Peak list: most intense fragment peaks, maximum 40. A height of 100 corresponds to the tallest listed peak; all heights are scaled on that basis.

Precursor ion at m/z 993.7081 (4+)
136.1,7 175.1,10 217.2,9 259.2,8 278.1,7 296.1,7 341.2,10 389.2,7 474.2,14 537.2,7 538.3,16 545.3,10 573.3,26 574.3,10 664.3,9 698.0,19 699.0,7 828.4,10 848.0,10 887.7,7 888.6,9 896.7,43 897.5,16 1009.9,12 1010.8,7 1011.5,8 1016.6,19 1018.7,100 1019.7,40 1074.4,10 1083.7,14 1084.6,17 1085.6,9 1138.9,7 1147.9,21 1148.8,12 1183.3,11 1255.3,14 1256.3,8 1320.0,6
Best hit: no confident match
Neutral mass: 3970.803 Da

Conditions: Sampled organism(s): Mus musculus. Run on Orbitrap Fusion Lumos. Low-resolution MS/MS; allow 0.5 m/z on fragment masses.